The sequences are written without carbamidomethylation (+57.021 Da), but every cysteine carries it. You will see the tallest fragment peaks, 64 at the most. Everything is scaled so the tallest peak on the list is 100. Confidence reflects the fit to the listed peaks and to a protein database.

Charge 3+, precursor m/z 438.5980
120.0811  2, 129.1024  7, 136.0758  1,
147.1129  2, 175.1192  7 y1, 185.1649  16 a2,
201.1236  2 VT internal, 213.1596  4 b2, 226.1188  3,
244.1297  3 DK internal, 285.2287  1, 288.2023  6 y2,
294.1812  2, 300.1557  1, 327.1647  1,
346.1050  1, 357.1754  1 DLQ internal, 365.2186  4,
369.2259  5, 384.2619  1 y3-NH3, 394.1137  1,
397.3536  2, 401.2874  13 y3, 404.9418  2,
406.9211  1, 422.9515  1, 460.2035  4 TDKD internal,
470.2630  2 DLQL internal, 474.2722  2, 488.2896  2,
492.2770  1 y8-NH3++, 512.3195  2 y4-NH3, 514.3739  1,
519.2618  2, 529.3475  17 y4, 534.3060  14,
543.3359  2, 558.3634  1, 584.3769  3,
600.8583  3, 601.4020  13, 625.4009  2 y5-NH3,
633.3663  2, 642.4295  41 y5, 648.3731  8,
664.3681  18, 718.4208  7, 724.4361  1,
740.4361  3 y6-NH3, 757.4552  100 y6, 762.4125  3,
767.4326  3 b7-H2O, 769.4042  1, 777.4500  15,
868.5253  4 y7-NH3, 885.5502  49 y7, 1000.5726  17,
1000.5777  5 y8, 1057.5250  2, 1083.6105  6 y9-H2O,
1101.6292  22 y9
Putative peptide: LVTDKDLQLIR
Confidence in the match: 0.99
Molecular formula: C58H104N16O18 | Share of listed intensity explained: 67% | Bond coverage: 9 of 10 | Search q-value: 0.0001

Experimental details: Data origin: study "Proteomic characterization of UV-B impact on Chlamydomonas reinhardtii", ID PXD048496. Source organism: Chlamydomonas reinhardtii. Conditions of this sample: material: cells, membrane-enriched pellet; treatment: UV-B; time: 16 h; medium: High Salt Medium. The peptides result from digestion with trypsin. The data come from Q Exactive HF.